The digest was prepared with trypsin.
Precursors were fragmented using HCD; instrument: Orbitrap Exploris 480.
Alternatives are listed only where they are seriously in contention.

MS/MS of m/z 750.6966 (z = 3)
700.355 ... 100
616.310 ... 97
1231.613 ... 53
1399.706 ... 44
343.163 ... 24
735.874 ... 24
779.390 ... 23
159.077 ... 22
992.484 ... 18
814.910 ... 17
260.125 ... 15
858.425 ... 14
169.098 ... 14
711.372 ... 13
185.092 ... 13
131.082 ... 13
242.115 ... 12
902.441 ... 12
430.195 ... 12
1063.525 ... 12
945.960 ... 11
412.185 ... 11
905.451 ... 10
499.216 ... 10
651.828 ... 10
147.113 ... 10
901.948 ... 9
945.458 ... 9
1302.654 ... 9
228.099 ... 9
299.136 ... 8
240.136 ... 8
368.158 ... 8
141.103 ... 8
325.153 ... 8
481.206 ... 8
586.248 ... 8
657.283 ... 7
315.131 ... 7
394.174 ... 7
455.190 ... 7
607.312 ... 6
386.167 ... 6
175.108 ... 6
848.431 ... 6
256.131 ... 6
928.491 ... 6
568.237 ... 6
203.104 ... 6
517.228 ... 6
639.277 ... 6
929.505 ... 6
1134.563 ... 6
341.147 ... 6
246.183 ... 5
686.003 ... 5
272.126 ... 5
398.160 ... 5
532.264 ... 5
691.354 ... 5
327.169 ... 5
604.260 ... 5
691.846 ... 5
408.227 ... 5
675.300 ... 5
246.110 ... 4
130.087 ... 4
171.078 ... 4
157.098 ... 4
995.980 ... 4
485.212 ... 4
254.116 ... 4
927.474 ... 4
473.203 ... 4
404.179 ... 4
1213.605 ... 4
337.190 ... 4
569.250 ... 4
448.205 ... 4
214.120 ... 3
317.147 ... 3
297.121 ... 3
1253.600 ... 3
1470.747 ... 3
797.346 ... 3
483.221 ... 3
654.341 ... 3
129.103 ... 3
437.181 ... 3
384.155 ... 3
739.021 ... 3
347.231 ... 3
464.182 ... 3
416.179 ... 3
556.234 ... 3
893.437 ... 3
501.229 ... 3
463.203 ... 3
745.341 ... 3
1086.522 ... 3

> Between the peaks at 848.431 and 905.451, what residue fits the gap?
Gap: 57.020 | Match: glycine (G) | Residue mass: 57.021

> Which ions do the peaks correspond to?
ion	m/z
y1-H2O	129.10
y1-NH3	130.09
a2	131.08
internal AP-CO	141.10
y1	147.11
b2	159.08
internal AP	169.10
internal TT-CO	175.11
internal TT-H2O	185.09
internal TT	203.10
internal SSA-H2O	228.10
internal APA	240.14
b3-H2O	242.12
internal SSA	246.11
y2	246.18
internal SAP	256.13
b3	260.13
internal SASA	317.15
internal ASAP	327.17
internal APAP	337.19
b4-H2O	343.16
y3	347.23
internal PAPAA	408.23
b5-H2O	430.20
b5	448.21
b6-H2O	517.23
y11++	532.26
b7-H2O	604.26
y13++	616.31
y14++	651.83
b8-H2O	675.30
y15-H2O++	691.35
y15-NH3++	691.85
y15++	700.36
y7	711.37
y16++	735.87
y17++	779.39
y18++	814.91
y8	848.43
y19++	858.43
y20-NH3++	893.44
y20++	901.95
y9	905.45
y21++	945.46
y21++ isotope	945.96
y10	992.48
y22++	995.98
y11	1063.53
y12	1134.56
y13-H2O	1213.61
y13	1231.61
y14	1302.65
y15	1399.71
y16	1470.75

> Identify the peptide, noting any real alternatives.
{"SATTSSSASAPAPAASGHGGSYTVK": "high"}

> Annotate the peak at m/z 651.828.
The ion observed at m/z 651.828 is y14++. It represents the last 14 residues (APAASGHGGSYTVK), charge 2+.